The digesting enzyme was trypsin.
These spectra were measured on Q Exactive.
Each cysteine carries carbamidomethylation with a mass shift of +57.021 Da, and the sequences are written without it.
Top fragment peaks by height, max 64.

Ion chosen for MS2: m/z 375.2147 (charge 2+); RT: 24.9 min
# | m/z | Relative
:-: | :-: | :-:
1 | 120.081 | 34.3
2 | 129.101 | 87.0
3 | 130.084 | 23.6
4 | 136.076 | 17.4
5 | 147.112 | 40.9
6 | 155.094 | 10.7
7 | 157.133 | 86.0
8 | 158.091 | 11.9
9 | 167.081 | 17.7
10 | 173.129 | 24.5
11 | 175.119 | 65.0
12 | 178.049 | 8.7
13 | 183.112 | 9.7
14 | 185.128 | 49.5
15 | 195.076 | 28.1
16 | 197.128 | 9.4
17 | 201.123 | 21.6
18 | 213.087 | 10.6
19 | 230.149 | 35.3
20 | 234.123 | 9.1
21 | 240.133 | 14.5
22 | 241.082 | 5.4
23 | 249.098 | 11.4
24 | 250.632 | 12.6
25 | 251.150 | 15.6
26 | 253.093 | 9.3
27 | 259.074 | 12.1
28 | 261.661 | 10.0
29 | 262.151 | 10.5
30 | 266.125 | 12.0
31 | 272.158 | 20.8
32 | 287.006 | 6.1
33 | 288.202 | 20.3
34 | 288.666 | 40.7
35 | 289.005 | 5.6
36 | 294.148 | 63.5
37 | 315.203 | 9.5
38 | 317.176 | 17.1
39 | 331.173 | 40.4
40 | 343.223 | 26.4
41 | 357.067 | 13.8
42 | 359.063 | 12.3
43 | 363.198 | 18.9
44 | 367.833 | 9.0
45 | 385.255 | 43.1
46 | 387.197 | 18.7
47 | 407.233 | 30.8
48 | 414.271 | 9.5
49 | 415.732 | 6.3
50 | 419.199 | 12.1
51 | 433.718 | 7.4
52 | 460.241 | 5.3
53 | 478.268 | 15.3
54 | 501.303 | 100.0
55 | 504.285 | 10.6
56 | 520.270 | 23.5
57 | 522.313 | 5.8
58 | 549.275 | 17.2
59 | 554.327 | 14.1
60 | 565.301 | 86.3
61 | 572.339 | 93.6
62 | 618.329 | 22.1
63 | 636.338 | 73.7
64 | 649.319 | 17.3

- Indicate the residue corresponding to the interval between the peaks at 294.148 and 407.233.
  They sit 113.085 apart, and that matches leucine or isoleucine (L/I) (residue mass 113.084).

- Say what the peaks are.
  129.101 -> y1-H2O; 147.112 -> y1; 157.133 -> a2; 185.128 -> b2; 230.149 -> y2-CH4SO; 272.158 -> b3; 294.148 -> y2; 407.233 -> y3; 414.271 -> y4-CH4SO; 478.268 -> y4; 501.303 -> y5-CH4SO; 565.301 -> y5; 572.339 -> y6-CH4SO; 618.329 -> y6-H2O; 636.338 -> y6

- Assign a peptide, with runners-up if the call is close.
  * IASAIM(ox)K, 0.99

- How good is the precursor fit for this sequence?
  The deviation from the calculated m/z of 375.2149 is -0.6 ppm.

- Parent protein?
  Fumarate hydratase, mitochondrial (Fh, P97807), residues 113 to 119.

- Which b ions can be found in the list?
  b2 and b3.